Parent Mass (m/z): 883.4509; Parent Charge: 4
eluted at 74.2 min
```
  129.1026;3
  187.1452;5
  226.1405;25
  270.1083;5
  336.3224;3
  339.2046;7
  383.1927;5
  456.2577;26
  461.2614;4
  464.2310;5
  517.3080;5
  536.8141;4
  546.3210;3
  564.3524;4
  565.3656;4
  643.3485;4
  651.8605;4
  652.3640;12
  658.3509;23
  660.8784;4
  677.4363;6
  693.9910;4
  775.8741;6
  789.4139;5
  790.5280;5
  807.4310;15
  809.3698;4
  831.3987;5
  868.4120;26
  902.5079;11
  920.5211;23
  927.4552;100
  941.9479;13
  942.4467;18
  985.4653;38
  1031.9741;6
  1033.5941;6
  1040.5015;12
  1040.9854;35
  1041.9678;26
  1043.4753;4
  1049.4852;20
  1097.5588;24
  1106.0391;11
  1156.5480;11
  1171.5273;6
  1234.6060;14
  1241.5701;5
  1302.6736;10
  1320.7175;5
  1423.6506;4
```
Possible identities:
* ENPKPLQILGETIQSFGQGAGMHGIPGDTTPPSR (highly likely, 90%)
Calculated monoisotopic mass: 3529.7624 Da
Mass error: +3.4 ppm
Matched intensity: 78%
Order not fixed by the main ion series: E1-Q7, G10-E11, G17-Q18, G19-M22, G24-I25, P26-D28, P31-R34
Peak annotations:
y9	927.4552
y20^2+	985.4653
y21-NH3^2+	1040.9854
y4	456.2577
y18^2+	868.4120
y11	1097.5588
b8	920.5211
y6	658.3509
y21^2+	1049.4852
y19^2+ M+1	942.4467
b7	807.4310
y12	1234.6060
y19^2+	941.9479
y21-H2O^2+	1040.5015
b8-H2O	902.5079
y23^2+	1156.5480
y22^2+	1106.0391
b25^2+	1302.6736
internal-PLQ	339.2046
internal-PKPLQI	677.4363
b9	1033.5941
y16^2+	775.8741
y9^2+	464.2310
y17-NH3^2+	831.3987
b12	1320.7175
b9^2+	517.3080
internal-IPGD	383.1927
internal-PGD	270.1083
b12-H2O^2+	651.8605
internal-PKPLQ	564.3524
b10-H2O^2+	536.8141

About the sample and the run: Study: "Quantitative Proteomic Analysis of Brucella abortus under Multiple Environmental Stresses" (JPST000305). The sample material stems from Brucella abortus. The sample: strain: 104-M; material: cells. The digestion used trypsin. For these measurements the instrument was Q Exactive.